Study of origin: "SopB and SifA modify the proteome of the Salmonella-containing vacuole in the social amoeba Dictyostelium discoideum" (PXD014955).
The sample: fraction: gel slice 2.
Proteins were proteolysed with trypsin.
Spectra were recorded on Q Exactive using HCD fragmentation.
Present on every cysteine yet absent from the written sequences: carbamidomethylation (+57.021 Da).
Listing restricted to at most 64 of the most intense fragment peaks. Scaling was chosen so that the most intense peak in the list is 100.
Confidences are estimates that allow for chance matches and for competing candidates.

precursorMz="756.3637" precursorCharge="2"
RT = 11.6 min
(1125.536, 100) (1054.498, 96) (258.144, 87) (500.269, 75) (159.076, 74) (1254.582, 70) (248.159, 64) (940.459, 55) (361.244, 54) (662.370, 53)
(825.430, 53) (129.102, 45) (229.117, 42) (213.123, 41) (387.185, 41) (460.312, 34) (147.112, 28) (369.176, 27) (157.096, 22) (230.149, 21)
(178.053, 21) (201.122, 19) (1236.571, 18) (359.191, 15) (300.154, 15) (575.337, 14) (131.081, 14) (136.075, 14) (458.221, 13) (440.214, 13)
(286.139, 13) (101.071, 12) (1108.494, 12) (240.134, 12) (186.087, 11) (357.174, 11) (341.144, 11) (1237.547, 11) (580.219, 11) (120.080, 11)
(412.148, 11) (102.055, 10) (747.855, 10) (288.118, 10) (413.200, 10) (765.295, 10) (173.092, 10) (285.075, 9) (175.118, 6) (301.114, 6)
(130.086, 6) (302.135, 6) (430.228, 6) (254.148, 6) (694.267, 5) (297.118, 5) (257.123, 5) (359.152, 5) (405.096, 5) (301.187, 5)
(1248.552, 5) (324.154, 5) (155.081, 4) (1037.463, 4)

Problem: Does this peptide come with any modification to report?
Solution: None.

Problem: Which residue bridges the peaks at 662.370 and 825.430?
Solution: Spacing 163.060 -> tyrosine (Y), residue mass 163.063.

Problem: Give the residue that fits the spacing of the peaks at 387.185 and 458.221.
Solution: The observed gap, 71.036, agrees with the residue mass of alanine (A), 71.037.

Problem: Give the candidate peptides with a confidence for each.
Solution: TGVEANDYSDVITK (very strong, 99%)

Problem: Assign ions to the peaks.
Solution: imm(E) (102.06); y1-H2O (129.10); y1-NH3 (130.09); a2 (131.08); imm(Y) (136.08); y1 (147.11); int. GV (157.10); b2 (159.08); int. AN (186.09); int. VE-CO (201.12); int. VE (229.12); a3 (230.15); b3-H2O (240.13); y2 (248.16); b3 (258.14); int. GVE (286.14); int. VEA (300.15); int. AND (301.11); int. SDV (302.14); int. GVEA (357.17); a4 (359.19); y3 (361.24); b4-H2O (369.18); b4 (387.19); a5 (430.23); b5-H2O (440.21); b5 (458.22); y4 (460.31); y5 (575.34); y6 (662.37); p-NH3(2+) (747.86); y7 (825.43); y8 (940.46); y9-NH3 (1037.46); y9 (1054.50); y10 (1125.54); y11-H2O (1236.57); y11-NH3 (1237.55); y11 (1254.58)

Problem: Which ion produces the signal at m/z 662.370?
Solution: m/z: 662.370 | Ion: y6 | Description: the last 6 residues (SDVITK), charge 1+

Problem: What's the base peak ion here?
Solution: Assignment for m/z 1125.536: y10, i.e. the last 10 residues (ANDYSDVITK), charge 1+.

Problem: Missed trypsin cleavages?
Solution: The peptide contains none.

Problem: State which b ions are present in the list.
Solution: b2, b3, b4 and b5.